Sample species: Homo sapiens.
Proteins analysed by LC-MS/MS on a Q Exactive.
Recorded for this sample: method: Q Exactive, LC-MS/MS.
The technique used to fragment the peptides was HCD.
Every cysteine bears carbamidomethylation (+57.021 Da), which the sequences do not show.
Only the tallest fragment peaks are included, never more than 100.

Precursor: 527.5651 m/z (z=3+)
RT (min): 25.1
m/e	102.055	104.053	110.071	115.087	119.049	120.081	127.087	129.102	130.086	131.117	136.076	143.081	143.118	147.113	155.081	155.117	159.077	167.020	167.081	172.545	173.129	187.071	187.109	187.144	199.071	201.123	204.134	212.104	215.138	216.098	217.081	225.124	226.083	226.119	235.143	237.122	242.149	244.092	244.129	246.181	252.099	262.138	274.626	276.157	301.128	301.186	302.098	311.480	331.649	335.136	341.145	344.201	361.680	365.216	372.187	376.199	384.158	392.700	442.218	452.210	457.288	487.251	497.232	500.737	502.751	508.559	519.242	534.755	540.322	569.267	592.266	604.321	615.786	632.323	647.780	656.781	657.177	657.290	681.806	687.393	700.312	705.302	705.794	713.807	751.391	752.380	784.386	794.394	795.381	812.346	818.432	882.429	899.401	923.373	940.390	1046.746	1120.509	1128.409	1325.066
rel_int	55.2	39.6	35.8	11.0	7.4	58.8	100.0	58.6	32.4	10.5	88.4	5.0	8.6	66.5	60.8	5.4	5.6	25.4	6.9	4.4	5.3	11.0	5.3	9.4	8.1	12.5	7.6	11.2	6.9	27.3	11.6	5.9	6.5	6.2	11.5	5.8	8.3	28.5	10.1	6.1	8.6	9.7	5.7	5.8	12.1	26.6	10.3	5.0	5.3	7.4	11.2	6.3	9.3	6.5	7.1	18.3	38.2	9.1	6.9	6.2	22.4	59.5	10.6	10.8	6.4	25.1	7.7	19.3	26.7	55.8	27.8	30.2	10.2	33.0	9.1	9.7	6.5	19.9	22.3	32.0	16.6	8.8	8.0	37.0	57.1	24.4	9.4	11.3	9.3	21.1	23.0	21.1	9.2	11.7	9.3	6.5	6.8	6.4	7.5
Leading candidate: GPNEDGEMFM(+15.99)RPGK
Est. probability: 99%
Modified residues: oxidation on M10
Formula: C65H101N19O23S2
Calculated mass: 1579.6759 Da
Matched intensity: 51%
Bond coverage: 12 of 13
Ion assignments: 147.113 y1, 204.134 y2, 301.186 y3, 457.288 y4, 604.321 y5, 751.391 y6, 376.199 y6^2+, 882.429 y7, 534.755 y9^2+, 592.266 y10^2+, 656.781 y11^2+, 713.807 y12^2+, 508.559 y13^3+, 155.081 b2, 129.102 y1-H2O, 130.086 y1-NH3, 187.109 y2-NH3, 540.322 y5-CH4SO, 687.393 y6-CH4SO, 344.201 y6-CH4SO^2+, 818.432 y7-CH4SO, 497.232 y8-H2O^2+, 502.751 y9-CH4SO^2+, 647.780 y11-H2O^2+, 681.806 y12-CH4SO^2+, 252.099 b3-NH3, 127.087 a2, 302.098 internal EDG, 341.145 internal PNE, 102.055 imm E, 104.053 imm M, 120.081 imm F